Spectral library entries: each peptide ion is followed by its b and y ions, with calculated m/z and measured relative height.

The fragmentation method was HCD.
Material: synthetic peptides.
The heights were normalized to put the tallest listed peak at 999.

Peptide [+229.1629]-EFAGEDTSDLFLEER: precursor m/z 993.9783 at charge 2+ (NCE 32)
175.119 = 460 y1 | 304.162 = 549 y2
359.213 = 699 b1 | 433.204 = 80 y3
506.281 = 420 b2 | 546.288 = 100 y4
577.318 = 380 b3 | 634.340 = 130 b4
693.357 = 110 y5 | 763.382 = 240 b5
806.441 = 999 y6 | 878.409 = 639 b6
921.468 = 60 y7 | 979.457 = 110 b7
1008.500 = 80 y8 | 1066.489 = 60 b8
1109.547 = 609 y9 | 1181.516 = 769 b9
1224.574 = 170 y10 | 1294.600 = 230 b10
1353.617 = 50 y11 | 1410.638 = 270 y12
1441.668 = 170 b11 | 1481.675 = 220 y13
1554.753 = 80 b12 | 1628.744 = 250 y14
1683.795 = 80 b13 | 1812.838 = 70 b14

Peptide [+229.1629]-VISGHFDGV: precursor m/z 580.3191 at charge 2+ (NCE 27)
175.108 = 30 y2 | 290.135 = 30 y3
329.239 = 30 b1 | 362.221 = 599 b5++
435.755 = 380 b6++ | 437.203 = 80 y4
442.323 = 30 b2 | 493.269 = 999 b7++
521.780 = 519 b8++ | 529.355 = 20 b3
574.262 = 30 y5 | 586.376 = 150 b4
718.315 = 10 y7 | 723.435 = 260 b5
870.503 = 20 b6

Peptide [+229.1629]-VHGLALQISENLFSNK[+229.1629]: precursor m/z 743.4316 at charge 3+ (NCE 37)
262.163 = 103 b3++ | 318.705 = 310 b4++
329.239 = 103 b1 | 354.224 = 999 b5++
376.276 = 586 y1 | 410.766 = 310 b6++
466.298 = 138 b2 | 474.795 = 999 b7++
490.319 = 310 y2 | 523.319 = 172 b3
531.337 = 207 b8++ | 574.853 = 103 b9++
577.351 = 861 y3 | 636.403 = 276 b4
639.374 = 69 b10++ | 696.396 = 103 b11++
707.440 = 551 b5 | 724.419 = 861 y4
752.938 = 103 b12++ | 820.524 = 482 b6
837.503 = 172 y5 | 948.583 = 379 b7
951.546 = 138 y6 | 1061.667 = 103 b8
1080.589 = 69 y7 | 1167.621 = 138 y8
1280.705 = 69 y9

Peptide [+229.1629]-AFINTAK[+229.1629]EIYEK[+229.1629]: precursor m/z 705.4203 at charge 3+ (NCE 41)
301.207 = 999 b1 | 376.276 = 729 y1
448.276 = 909 b2 | 505.318 = 360 y2
561.360 = 410 b3 | 602.876 = 250 b7++
634.387 = 140 y6++ | 667.398 = 599 b8++
668.382 = 669 y3 | 669.905 = 90 y7++
675.403 = 340 b4 | 720.429 = 90 y8++
723.940 = 180 b9++ | 776.450 = 240 b5
777.451 = 250 y9++ | 781.466 = 300 y4
805.471 = 70 b10++ | 833.993 = 110 y10++
847.488 = 190 b6 | 869.993 = 110 b11++
907.527 = 120 y11++ | 910.508 = 250 y5
1267.766 = 50 y6

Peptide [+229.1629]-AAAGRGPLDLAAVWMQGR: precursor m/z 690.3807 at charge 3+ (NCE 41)
175.119 = 420 y1 | 232.140 = 100 y2
301.207 = 180 b1 | 328.706 = 160 b5++
360.199 = 160 y3 | 372.244 = 140 b2
443.282 = 250 b3 | 462.285 = 70 b8++
491.239 = 180 y4 | 500.303 = 160 b4
519.798 = 869 b9++ | 576.340 = 180 b10++
611.859 = 460 b11++ | 647.377 = 999 b12++
677.319 = 270 y5 | 696.912 = 460 b13++
776.387 = 210 y6 | 789.951 = 110 b14++
847.424 = 200 y7 | 849.449 = 120 y16++
918.461 = 240 y8 | 1031.546 = 539 y9
1038.589 = 80 b9 | 1146.572 = 120 y10
1413.731 = 120 y13

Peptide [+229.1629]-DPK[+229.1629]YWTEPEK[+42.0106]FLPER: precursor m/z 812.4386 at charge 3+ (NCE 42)
175.119 = 460 y1 | 304.162 = 20 y2
345.197 = 999 b1 | 400.258 = 110 b3++
401.214 = 330 y3 | 442.250 = 20 b2
481.789 = 160 b4++ | 514.298 = 130 y4
529.287 = 30 y8++ | 574.829 = 140 b5++
625.353 = 110 b6++ | 661.367 = 100 y5
689.874 = 170 b7++ | 738.400 = 20 b8++
799.508 = 30 b3 | 802.922 = 90 b9++
831.472 = 150 y6 | 887.974 = 50 b10++
960.515 = 50 y7 | 961.509 = 30 b11++
962.571 = 50 b4 | 997.533 = 10 y13++
1046.059 = 110 y14++ | 1057.568 = 350 y8
1148.651 = 20 b5 | 1186.610 = 50 y9
1249.698 = 10 b6 | 1287.658 = 70 y10
1378.741 = 30 b7 | 1473.737 = 60 y11
1636.801 = 30 y12

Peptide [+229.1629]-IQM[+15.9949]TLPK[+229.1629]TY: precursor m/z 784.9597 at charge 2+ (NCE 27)
343.254 = 494 b1 | 471.313 = 263 b2
618.348 = 63 b3 | 643.899 = 189 b7++
694.423 = 242 b8++ | 719.396 = 105 b4
737.440 = 999 y4 | 832.480 = 294 b5
850.524 = 294 y5 | 951.571 = 126 y6
1098.607 = 53 y7 | 1226.665 = 126 y8

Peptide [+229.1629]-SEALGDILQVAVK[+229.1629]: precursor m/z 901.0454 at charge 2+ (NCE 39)
317.202 = 160 b1 | 376.276 = 689 y1
446.245 = 450 b2 | 475.344 = 350 y2
517.282 = 470 b3 | 546.381 = 490 y3
630.366 = 290 b4 | 645.450 = 270 y4
687.387 = 100 b5 | 773.508 = 170 y5
802.414 = 999 b6 | 886.592 = 170 y6
915.498 = 420 b7 | 999.676 = 150 y7
1028.583 = 240 b8 | 1114.703 = 40 y8
1156.641 = 260 b9 | 1171.725 = 130 y9
1255.710 = 150 b10 | 1284.809 = 40 y10
1326.747 = 100 b11 | 1355.846 = 40 y11
1425.815 = 40 b12

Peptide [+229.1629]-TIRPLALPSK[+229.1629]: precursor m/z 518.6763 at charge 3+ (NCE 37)
280.684 = 280 y3++ | 300.705 = 170 b3++
331.218 = 60 b1 | 337.226 = 30 y4++
349.232 = 10 b4++ | 376.276 = 140 y1
405.774 = 30 b5++ | 441.292 = 180 b6++
444.302 = 60 b2 | 463.308 = 260 y2
497.834 = 160 b7++ | 546.361 = 40 b8++
555.863 = 20 y8++ | 560.361 = 999 y3
589.877 = 30 b9++ | 600.403 = 40 b3
612.406 = 60 y9++ | 673.445 = 130 y4
744.482 = 90 y5 | 810.540 = 20 b5
857.566 = 10 y6 | 881.577 = 80 b6
954.619 = 110 y7 | 994.661 = 130 b7
1178.746 = 10 b9

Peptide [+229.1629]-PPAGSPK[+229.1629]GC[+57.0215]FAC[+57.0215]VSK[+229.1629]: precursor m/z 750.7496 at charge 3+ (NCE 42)
327.223 = 270 b1 | 376.276 = 859 y1
424.276 = 40 b2 | 463.308 = 999 y2
495.313 = 290 b3 | 547.342 = 130 b7++
552.334 = 300 b4 | 562.376 = 360 y3
575.853 = 50 b8++ | 639.366 = 370 b5
655.868 = 150 b9++ | 722.407 = 350 y4
729.402 = 100 b10++ | 757.915 = 20 y9++
764.921 = 130 b11++ | 793.444 = 300 y5
806.441 = 250 y10++ | 844.936 = 160 b12++
849.957 = 70 y11++ | 878.468 = 100 y12++
913.987 = 50 y13++ | 940.512 = 160 y6
962.513 = 200 y14++ | 1100.543 = 80 y7
1157.564 = 200 y8 | 1611.875 = 30 y10